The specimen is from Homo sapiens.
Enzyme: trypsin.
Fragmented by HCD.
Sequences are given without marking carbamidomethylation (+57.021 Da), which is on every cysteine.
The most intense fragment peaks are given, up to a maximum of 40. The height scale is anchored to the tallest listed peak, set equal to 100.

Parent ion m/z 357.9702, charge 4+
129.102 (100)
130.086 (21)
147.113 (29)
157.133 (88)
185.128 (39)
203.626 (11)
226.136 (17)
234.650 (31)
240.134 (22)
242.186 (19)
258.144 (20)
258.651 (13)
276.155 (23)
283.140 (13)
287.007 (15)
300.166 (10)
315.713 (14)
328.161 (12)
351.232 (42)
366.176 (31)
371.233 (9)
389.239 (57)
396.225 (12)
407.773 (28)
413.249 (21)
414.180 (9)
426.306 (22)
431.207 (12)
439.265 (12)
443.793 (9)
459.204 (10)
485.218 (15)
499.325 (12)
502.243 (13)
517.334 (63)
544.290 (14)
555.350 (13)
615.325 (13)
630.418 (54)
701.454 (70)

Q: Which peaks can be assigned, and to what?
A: 147.113 [y1 +K], 276.155 [y2 +E], 389.239 [y3 +L], 517.334 [y4 +K], 630.418 [y5 +I], 315.713 [y5^2], 701.454 [y6 +A], 351.232 [y6^2], 407.773 [y7^2 +L], 439.265 [y12^3], 242.186 [b2 +IK], 413.249 [b4 +GN], 544.290 [b5 +M], 615.325 [b6 +A], 129.102 [y1-H2O], 130.086 [y1-NH3], 258.144 [y2-H2O], 499.325 [y4-H2O], 396.225 [b4-NH3], 157.133 [internal AL-CO], 185.128 [internal AL], 300.166 [internal KGN], 426.306 [internal LAIK], 431.207 [internal KGNM]

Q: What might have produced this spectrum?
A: IKGNMALAIKLEK
Probability: 99%
Also possible: none in contention

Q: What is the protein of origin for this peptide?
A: Hydroxysteroid dehydrogenase-like protein 2 (HSDL2, Q6YN16), residues 397 to 409.

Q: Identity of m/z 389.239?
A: The signal at m/z 389.239 is annotated y3: the last 3 residues (LEK), charge 1+.

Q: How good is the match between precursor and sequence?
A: We calculate m/z 357.9706, so the error is -1.2 ppm.